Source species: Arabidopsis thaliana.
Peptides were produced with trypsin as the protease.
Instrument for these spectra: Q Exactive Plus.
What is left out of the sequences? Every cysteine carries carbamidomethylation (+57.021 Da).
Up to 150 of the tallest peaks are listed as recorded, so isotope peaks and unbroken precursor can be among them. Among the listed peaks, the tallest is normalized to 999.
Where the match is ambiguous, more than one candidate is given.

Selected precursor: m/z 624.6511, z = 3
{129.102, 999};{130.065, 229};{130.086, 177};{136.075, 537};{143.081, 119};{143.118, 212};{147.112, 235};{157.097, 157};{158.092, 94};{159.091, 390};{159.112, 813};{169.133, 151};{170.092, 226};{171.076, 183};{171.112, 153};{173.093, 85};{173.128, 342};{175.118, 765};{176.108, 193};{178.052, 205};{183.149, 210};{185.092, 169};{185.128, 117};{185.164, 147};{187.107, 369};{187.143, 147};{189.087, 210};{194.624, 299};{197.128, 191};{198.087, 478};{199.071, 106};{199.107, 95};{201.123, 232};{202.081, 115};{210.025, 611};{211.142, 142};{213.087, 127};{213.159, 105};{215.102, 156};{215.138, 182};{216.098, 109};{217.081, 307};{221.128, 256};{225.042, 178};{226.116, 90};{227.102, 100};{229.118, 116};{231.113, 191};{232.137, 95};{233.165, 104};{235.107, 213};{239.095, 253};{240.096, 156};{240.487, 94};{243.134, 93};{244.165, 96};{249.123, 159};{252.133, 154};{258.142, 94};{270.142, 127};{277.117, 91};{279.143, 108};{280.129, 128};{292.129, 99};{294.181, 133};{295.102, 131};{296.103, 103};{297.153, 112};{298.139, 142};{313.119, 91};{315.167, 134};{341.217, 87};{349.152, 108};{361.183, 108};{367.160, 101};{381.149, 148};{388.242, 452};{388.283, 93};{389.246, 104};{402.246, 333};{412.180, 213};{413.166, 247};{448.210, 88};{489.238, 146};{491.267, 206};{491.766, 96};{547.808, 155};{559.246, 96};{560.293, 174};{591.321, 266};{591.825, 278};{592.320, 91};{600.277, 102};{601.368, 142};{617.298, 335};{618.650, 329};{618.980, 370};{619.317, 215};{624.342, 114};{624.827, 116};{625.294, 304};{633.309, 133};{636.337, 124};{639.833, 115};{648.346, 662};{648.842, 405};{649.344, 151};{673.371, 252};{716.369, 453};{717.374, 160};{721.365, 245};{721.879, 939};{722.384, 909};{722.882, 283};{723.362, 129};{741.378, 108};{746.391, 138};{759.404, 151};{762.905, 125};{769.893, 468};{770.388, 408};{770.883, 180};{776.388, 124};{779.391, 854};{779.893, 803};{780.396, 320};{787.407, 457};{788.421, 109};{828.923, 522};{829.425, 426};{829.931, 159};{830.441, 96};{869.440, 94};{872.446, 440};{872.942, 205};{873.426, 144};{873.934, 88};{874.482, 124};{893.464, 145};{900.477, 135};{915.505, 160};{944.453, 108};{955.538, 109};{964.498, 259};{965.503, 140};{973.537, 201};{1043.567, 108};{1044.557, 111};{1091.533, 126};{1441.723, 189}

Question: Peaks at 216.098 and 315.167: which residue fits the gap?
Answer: Subtraction gives 99.069, which matches the residue mass of valine (V) (99.068).

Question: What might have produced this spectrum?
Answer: {"QSVDFNSIAFLFDGRR": "99%"}

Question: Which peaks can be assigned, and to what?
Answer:
  158.092 y1-NH3
  175.118 y1
  194.624 y3++
  198.087 b2-H2O
  199.071 b2-NH3
  216.098 b2
  243.134 y4-H2O++
  252.133 y4++
  297.153 b3-H2O
  298.139 b3-NH3
  315.167 b3
  349.152 FNS internal
  388.242 y3
  389.246 y3 isotope
  412.180 b4-H2O
  413.166 b4-NH3
  491.267 y8++
  491.766 y8++ isotope
  547.808 y9++
  559.246 b5-H2O
  591.321 y10++
  591.825 y10++ isotope
  618.650 parent-H2O+++
  618.980 parent-H2O+++ isotope
  619.317 parent-H2O+++ 2nd isotope
  633.309 y5-NH3
  639.833 y11-NH3++
  648.346 y11++
  648.842 y11++ isotope
  649.344 y11++ 2nd isotope
  721.879 y12++
  722.384 y12++ isotope
  722.882 y12++ 2nd isotope
  746.391 y6-NH3
  779.391 y13++
  779.893 y13++ isotope
  780.396 y13++ 2nd isotope
  828.923 y14++
  829.425 y14++ isotope
  829.931 y14++ 2nd isotope
  872.446 y15++
  872.942 y15++ isotope
  893.464 y7-NH3
  944.453 b9-H2O
  964.498 y8-NH3
  965.503 y8-NH3 isotope

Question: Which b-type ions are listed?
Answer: b2 and b3.

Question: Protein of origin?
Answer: Small ubiquitin-related modifier 2 (SUMO2, Q9FLP6), residues 50 to 65.

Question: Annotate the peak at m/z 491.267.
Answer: The signal at m/z 491.267 is annotated y8++: the last 8 residues (AFLFDGRR), charge 2+.

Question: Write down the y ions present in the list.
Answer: y1, y3, y4, y8, y9, y10, y11, y12, y13, y14 and y15.